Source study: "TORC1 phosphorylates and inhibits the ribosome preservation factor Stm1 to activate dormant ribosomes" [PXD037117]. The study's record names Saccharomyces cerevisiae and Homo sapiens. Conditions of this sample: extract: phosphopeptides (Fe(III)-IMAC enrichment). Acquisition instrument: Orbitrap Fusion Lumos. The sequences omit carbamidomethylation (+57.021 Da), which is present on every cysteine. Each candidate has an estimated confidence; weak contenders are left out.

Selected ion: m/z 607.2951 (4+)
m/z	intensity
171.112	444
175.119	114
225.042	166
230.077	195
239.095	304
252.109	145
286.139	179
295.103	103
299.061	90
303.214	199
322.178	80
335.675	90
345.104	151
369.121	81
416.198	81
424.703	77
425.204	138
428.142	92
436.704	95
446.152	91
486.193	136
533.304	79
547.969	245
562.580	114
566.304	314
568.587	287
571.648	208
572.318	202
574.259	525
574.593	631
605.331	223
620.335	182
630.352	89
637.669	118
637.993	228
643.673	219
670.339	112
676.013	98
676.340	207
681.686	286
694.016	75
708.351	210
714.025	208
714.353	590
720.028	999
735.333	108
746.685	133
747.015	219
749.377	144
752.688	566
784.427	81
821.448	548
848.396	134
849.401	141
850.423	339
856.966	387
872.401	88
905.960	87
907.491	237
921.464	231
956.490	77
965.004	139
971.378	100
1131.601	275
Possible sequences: {"AVDNDTAGS[Phospho]AGKKPLATESTEKR": "firm, 99%"}
Modified residues: phosphorylation on S9; Chemical formula: C96H165N30O41P; Calculated mass: 2425.1486 Da; Precursor error: +1.1 ppm; Matched intensity: 43%; Backbone bonds with an ion: 13 of 22; Measured neutral mass: 2425.151 Da; Residues the ladder does not order: A1-V2, N4-D5, A7-K12, P14-L15, T20-E21
Fragment matches: 171.112 -> b2+, 175.119 -> y1+, 230.077 -> internal DN, 286.139 -> b3+, 303.214 -> y2+, 345.104 -> internal DND, 446.152 -> internal DNDT, 533.304 -> y4+, 566.304 -> y10++, 620.335 -> y5+, 630.352 -> y11++, 637.993 -> y18+++, 714.353 -> y20+++, 749.377 -> y6+, 752.688 -> y21+++, 821.448 -> y16-H3PO4++, 850.423 -> y7+, 856.966 -> y17-H3PO4++, 905.960 -> y17++, 907.491 -> y18-H3PO4++, 921.464 -> y8+, 956.490 -> y18++, 965.004 -> y19-H3PO4++, 1131.601 -> y10+